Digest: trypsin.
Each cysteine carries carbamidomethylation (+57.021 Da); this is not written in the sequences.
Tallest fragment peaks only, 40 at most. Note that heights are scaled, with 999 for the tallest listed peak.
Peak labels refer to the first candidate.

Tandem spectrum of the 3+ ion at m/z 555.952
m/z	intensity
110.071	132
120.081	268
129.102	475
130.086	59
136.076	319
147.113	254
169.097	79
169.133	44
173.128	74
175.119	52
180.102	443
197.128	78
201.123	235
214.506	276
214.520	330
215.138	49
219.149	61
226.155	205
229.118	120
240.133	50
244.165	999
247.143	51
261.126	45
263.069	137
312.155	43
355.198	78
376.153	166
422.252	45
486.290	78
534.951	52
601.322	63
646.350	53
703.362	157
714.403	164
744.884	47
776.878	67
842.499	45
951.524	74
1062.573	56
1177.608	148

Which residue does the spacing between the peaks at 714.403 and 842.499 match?
With a residue mass of 128.095, lysine (K) matches the gap of 128.096.

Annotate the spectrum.
- y1, 147.113
- y2, 244.165
- y4, 486.290
- y5, 601.322
- y6, 714.403
- y7, 842.499
- y9, 1062.573
- y10, 1177.608
- y12^2, 703.362
- y13^2, 776.878
- b2, 261.126
- b3, 376.153
- y1-18, 129.102
- y1-17, 130.086
- y2-18, 226.155
- y3-18, 355.198
- y13-64^2, 744.884
- b2-64, 197.128
- b3-64, 312.155
- int. DI-28, 201.123
- int. DI, 229.118
- int. M(+15.99)D, 263.069
- immonium Y, 136.076

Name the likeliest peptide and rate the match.
IM(+15.99)DIDGYKLDLEPK
How sure: secure

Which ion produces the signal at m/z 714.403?
m/z: 714.403 | Ion: y6 | Description: the last 6 residues (LDLEPK), charge 1+